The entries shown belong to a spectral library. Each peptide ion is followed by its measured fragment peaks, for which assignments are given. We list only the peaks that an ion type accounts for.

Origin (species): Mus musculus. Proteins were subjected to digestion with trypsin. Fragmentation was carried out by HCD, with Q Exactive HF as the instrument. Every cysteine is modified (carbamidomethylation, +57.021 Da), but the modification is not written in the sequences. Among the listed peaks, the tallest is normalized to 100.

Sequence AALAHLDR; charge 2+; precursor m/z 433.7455
143.081 31 b(2)
157.133 19 int(AL-CO)
158.092 11 y(1)-NH3
175.118 100 y(1)
185.128 15 int(AL)
209.104 21 int(AH)
251.150 9 int(HL)
256.165 40 b(3)
270.647 89 y(4)++
290.145 13 y(2)
306.166 52 y(5)++
322.185 15 int(LAH)
362.707 32 y(6)++
398.228 26 y(7)++
403.230 50 y(3)
523.261 8 y(4)-NH3
540.288 75 y(4)
611.325 92 y(5)
724.409 39 y(6)
795.441 7 y(7)
Confidence: 99%

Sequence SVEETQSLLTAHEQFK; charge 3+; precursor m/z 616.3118
120.081 5 F immonium
129.102 7 y(1)-H2O
130.086 4 y(1)-NH3
147.112 6 y(1)
159.112 100 a(2)
187.107 28 b(2)
294.181 5 y(2)
316.149 3 b(3)
551.280 5 y(4)
587.320 5 y(10)++
642.839 4 y(11)-NH3++
688.342 8 y(5)
701.874 5 y(12)++
759.377 8 y(6)
821.903 4 y(14)-H2O++
830.916 3 y(14)++
831.411 4 y(14)++ M+1
860.425 16 y(7)
973.509 13 y(8)
1086.592 5 y(9)
1173.620 9 y(10)
Confidence: 99%

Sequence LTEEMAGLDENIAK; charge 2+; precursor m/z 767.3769
129.102 23 y(1)-H2O
130.086 9 y(1)-NH3
147.112 22 y(1)
187.143 48 a(2)
197.128 65 b(2)-H2O
200.138 8 y(2)-H2O
201.123 15 y(2)-NH3
203.102 13 int(TE-CO)
213.086 16 int(TE-H2O)
215.138 46 b(2)
218.149 28 y(2)
228.133 6 int(NI)
231.097 34 int(TE)
241.081 14 int(EE-H2O)
259.091 38 int(EE)
261.089 7 int(EM)
326.170 38 b(3)-H2O
331.232 10 y(3)
342.128 9 int(TEE-H2O)
344.180 14 b(3)
357.174 8 int(ENI)
359.117 11 int(DEN)
360.139 40 int(TEE)
372.121 19 int(EEM-H2O)
390.129 16 int(EEM)
445.282 19 y(4)
455.212 12 b(4)-H2O
472.203 8 int(LDEN)
473.226 26 b(4)
491.180 8 int(TEEM)
574.320 23 y(5)
689.344 38 y(6)
802.432 16 y(7)
859.450 100 y(8)
930.487 87 y(9)
1061.527 44 y(10)
1190.578 23 y(11)
1319.616 20 y(12)
Confidence: 99%

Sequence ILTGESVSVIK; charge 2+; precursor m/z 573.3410
129.102 53 y(1)-H2O
130.086 35 y(1)-NH3
147.113 54 y(1)
199.180 100 a(2)
227.175 44 b(2)
446.294 15 y(4)
507.792 11 y(10)-H2O++
632.393 14 y(6)
761.432 14 y(7)
818.463 24 y(8)
919.510 78 y(9)
Confidence: 99%